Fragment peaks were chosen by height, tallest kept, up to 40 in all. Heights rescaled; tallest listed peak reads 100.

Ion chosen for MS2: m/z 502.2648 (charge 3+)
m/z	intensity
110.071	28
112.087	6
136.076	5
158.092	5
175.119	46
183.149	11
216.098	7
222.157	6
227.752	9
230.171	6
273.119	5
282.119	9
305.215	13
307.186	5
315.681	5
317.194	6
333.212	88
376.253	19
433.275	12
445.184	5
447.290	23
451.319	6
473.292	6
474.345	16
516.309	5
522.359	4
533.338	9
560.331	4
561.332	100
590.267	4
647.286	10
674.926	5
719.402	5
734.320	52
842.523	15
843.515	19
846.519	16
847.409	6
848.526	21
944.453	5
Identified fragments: 175.12 -> y1 +R, 590.27 -> y4 +HYD, 647.29 -> y5 +G, 734.32 -> y6 +S, 847.41 -> y7 +I, 944.45 -> y8 +P, 376.25 -> b1 +[TMTpro]-A, 447.29 -> b2 +A, 561.33 -> b3 +N, 158.09 -> y1-NH3, 273.12 -> y2-NH3, 533.34 -> a3, 282.12 -> int SGH, 445.18 -> int SGHY, 110.07 -> immonium H, 112.09 -> immonium R-NH3, 136.08 -> immonium Y, 305.22 -> whole tag
Leading candidate: [TMTpro]-AANPISGHYDR [99%]
Mods: a TMTpro tag on the N-terminus; Intensity explained: 56%; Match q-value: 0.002; Source protein: DNA replication licensing factor MCM6 (MCM6, Q14566); Location: 502-512; Protein's organism: Homo sapiens; Cleavage: one end was not made by the enzyme; Order not fixed by the main ion series: H8-D10

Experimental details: Derived from Homo sapiens. Proteolysis: trypsin. Fragmentation = HCD.